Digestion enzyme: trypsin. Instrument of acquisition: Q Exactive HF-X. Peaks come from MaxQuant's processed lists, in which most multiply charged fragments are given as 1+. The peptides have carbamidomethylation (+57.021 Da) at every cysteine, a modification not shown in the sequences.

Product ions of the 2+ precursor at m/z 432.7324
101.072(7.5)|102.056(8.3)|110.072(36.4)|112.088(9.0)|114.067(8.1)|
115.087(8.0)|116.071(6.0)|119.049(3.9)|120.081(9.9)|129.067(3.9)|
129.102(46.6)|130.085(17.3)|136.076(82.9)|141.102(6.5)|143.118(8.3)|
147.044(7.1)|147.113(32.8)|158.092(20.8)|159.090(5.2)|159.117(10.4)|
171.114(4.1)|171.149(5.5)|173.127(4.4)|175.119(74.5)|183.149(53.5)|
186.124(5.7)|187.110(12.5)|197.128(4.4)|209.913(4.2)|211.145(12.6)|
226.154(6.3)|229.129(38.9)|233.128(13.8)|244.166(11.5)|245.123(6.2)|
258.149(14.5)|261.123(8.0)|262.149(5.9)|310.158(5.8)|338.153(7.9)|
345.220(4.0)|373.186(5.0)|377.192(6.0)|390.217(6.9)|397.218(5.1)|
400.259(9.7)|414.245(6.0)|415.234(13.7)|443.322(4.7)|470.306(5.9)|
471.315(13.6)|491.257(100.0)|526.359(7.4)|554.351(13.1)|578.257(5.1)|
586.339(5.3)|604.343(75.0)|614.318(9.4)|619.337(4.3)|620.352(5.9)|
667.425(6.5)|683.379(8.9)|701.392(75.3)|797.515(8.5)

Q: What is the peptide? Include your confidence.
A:
1) YPITQSR: 0.99

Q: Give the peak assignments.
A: imm(Q) at 101.072, imm(R-NH3) at 112.088, imm(Y) at 136.076, y1-NH3 at 158.092, y1 at 175.119, internal-PI-CO at 183.149, internal-PI at 211.145, a2 at 233.128, y2-NH3 at 245.123, b2 at 261.123, y2 at 262.149, y3-NH3 at 373.186, y3 at 390.217, y4 at 491.257, y5-H2O at 586.339, y5 at 604.343, y6-H2O at 683.379, y6 at 701.392

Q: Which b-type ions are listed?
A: b2.